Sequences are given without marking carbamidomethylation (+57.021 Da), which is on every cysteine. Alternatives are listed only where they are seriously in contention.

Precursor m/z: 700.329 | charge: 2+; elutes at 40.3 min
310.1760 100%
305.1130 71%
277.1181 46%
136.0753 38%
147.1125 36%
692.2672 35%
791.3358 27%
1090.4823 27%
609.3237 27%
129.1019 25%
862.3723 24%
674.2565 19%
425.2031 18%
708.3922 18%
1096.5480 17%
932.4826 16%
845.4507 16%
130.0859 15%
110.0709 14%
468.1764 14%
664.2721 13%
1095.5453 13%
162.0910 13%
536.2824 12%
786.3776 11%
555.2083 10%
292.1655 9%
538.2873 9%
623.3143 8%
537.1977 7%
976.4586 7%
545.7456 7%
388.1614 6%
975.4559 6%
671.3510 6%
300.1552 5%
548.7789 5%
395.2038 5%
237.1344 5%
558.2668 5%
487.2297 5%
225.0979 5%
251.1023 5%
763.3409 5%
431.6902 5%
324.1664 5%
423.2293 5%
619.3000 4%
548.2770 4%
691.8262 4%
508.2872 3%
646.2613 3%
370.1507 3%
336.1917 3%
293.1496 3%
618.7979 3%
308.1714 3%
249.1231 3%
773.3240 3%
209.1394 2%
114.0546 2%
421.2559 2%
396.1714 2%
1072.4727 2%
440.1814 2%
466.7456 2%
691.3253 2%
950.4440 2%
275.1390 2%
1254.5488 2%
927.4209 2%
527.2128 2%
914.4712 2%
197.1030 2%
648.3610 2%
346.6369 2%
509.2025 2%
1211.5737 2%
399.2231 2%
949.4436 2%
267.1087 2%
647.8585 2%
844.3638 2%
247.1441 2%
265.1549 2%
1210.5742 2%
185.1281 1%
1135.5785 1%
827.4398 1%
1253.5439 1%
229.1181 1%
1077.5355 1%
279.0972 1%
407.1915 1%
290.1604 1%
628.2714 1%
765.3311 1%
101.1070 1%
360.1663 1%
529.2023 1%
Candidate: (+26)-YDYSHVAIDYK, 0.90
Modified residues: an acetaldehyde adduct on the N-terminus
Monoisotopic mass: 1398.6456 Da
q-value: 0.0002
Fragment assignments:
y1 147.1125
y2 310.1760
y3 425.2031
y4 538.2873
y5 609.3237
y6 708.3922
y7 845.4507
y7^2 423.2293
y8 932.4826
y8^2 466.7456
y9 1095.5453
y9^2 548.2770
y10 1210.5742
b2 305.1130
b3 468.1764
b4 555.2083
b5 692.2672
b5^2 346.6369
b6 791.3358
b6^2 396.1714
b7 862.3723
b7^2 431.6902
b8 975.4559
b9 1090.4823
b9^2 545.7456
b10 1253.5439
y1-18 129.1019
y1-17 130.0859
y2-18 292.1655
y2-17 293.1496
y3-18 407.1915
y7-18 827.4398
y8-18 914.4712
y9-18 1077.5355
b4-18 537.1977
b5-18 674.2565
b6-18 773.3240
b7-18 844.3638
b9-18 1072.4727
a1 162.0910
a2 277.1181
a3 440.1814
a4 527.2128
a5 664.2721
a6 763.3409
precursor-18^2 691.3253
int. AI 185.1281
int. SH-28 197.1030
int. HV-28 209.1394
int. SH 225.0979
int. ID 229.1181
int. HV 237.1344
int. YS 251.1023
int. DY 279.0972
int. AID 300.1552
int. HVA 308.1714
int. SHV 324.1664
int. YSH-18 370.1507
int. YSH 388.1614
int. SHVA 395.2038
int. VAID 399.2231
int. HVAI 421.2559
int. YSHV 487.2297
imm(K) 101.1070
imm(H) 110.0709
imm(Y) 136.0753
y9^2 M+1 548.7789
b8 M+1 976.4586
y9 M+1 1096.5480
y10 M+1 1211.5737
b10 M+1 1254.5488

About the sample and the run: The sample derives from Prevotella intermedia ATCC 25611 = DSM 20706. Conditions of this sample: strain: ATCC 25611. Enzyme used for proteolysis: trypsin. Spectrometer: Orbitrap Fusion Lumos.